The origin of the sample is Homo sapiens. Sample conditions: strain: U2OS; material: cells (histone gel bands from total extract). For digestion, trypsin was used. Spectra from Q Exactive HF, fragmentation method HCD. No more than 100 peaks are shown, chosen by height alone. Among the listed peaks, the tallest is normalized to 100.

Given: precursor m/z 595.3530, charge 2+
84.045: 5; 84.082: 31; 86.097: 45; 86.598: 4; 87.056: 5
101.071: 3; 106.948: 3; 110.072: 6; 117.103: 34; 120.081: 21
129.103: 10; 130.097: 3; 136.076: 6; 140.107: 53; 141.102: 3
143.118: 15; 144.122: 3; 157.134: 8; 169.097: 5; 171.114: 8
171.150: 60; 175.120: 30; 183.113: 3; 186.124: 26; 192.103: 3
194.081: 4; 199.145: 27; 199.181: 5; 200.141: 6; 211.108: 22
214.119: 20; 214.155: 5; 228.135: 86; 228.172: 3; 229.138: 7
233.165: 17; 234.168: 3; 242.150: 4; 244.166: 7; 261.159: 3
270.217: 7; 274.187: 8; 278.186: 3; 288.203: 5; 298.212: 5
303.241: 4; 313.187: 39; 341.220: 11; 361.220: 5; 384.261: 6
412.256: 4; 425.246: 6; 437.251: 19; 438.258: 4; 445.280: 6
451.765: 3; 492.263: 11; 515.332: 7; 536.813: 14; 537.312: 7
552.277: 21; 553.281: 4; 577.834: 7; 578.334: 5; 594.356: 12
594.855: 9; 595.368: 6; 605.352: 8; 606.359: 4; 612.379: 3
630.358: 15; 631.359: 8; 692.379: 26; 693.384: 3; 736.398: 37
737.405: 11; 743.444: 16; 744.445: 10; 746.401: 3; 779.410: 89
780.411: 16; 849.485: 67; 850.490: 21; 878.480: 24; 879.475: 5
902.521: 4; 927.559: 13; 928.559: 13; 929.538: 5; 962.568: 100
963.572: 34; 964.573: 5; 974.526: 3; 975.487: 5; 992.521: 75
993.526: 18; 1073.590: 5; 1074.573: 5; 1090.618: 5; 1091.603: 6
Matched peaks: immonium Q-NH3 at 84.045, immonium L/I at 86.097, immonium Q at 101.071, immonium Y at 136.076, y1 at 175.120, a2 at 200.141, b2-NH3 at 211.108, b2 at 228.135, b2 isotope at 229.138, y2 at 274.187, b3 at 341.220, y6++ at 425.246, y3 at 437.251, y3 isotope at 438.258, y8-H2O++ at 536.813, y8-H2O++ isotope at 537.312, y4 at 552.277, y4 isotope at 553.281, y5 at 736.398, y5 isotope at 737.405, y6 at 849.485, y6 isotope at 850.490, y7 at 962.568, y7 isotope at 963.572, y7 2nd isotope at 964.573, y8-NH3 at 1073.590, y8 at 1090.618
Peptide: VQILK[+56.0262]DYVR 90%
Monoisotopic mass: 1188.6867 Da; Precursor error: +4.0 ppm; Species: Homo sapiens; Residues whose order the peaks leave open: none